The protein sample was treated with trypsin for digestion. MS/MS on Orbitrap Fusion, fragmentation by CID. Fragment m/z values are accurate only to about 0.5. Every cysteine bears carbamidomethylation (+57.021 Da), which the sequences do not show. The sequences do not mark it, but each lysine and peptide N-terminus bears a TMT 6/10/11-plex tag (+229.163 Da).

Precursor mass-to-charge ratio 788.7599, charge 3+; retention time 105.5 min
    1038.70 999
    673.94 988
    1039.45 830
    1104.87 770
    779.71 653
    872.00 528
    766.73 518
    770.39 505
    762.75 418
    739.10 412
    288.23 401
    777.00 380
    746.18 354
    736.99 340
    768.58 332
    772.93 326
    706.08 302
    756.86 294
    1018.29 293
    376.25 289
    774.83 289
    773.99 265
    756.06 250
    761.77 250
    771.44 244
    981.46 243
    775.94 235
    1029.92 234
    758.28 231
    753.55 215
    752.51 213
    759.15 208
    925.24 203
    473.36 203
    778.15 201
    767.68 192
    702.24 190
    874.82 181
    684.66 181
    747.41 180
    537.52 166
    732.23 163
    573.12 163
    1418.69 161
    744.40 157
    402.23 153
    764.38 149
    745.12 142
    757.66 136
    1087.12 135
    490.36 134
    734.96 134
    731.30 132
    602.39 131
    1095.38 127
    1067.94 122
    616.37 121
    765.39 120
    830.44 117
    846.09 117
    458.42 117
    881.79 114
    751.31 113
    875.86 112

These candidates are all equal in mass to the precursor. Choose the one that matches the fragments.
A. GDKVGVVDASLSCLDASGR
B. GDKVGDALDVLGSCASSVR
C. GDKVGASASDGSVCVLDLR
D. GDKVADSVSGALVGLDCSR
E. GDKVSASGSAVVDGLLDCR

Option C: GDKVGASASDGSVCVLDLR. Looking at matched b and y ions, we get 7 for A, 8 for B, 18 for C, 7 for D and 7 for E.

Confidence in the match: 99%
Peak identities:
288.23 y2
402.23 b2
458.42 b5^2
537.52 b7^2
573.12 b8^2
616.37 b9^2
673.94 b10^2
702.24 b11^2
736.99 b12-H2O^2
746.18 b12^2
925.24 b15^2
981.46 b16^2